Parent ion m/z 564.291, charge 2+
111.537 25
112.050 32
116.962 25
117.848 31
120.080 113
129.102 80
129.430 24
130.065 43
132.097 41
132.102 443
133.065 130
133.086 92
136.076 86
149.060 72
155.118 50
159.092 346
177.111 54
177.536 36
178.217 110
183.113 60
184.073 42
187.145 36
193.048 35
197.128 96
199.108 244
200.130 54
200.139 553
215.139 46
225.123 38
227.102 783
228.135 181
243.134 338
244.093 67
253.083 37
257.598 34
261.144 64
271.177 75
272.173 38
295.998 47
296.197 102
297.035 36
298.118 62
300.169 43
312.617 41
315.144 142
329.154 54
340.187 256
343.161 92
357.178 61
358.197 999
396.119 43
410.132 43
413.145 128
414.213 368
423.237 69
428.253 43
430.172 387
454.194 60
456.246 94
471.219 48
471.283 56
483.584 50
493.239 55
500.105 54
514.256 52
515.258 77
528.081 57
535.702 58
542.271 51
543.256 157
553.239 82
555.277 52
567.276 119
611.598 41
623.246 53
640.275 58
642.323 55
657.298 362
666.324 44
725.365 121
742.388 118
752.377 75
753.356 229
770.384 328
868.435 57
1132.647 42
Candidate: NLWQDLPEI
Est. probability: 0.99
Could also be: nothing close
Modified residues: none
Molecular formula: C52H78N12O16
Bond coverage: 7 of 8
From protein: Ephexin-1 (NGEF, Q8N5V2)
Protein positions: 250-258
Organism: Homo sapiens
Neutral mass: 1126.567 Da
Ion assignments: 358.197 (y3) | 227.102 (PE internal) | 200.139 (a2) | 132.102 (y1) | 430.172 (WQD internal) | 414.213 (b3) | 657.298 (b5) | 159.092 (W immonium) | 243.134 (y2-18) | 770.384 (b6) | 340.187 (y3-18) | 199.108 (PE-28 internal) | 753.356 (b6-17) | 228.135 (b2) | 543.256 (LWQD internal) | 315.144 (WQ internal) | 742.388 (a6) | 752.377 (b6-18) | 244.093 (QD internal) | 261.144 (y2) | 357.178 (QDL internal) | 640.275 (b5-17) | 471.283 (y4) | 542.271 (b4) | 300.169 (LW internal) | 272.173 (LW-28 internal)

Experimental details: The sample under study is from Homo sapiens. Recorded for this sample: extract: HLA-I bound peptides (immunoprecipitation). The peptides under study were measured in the absence of a protease digestion step. Peptides were fragmented with HCD and the spectra were recorded on Orbitrap Fusion Lumos.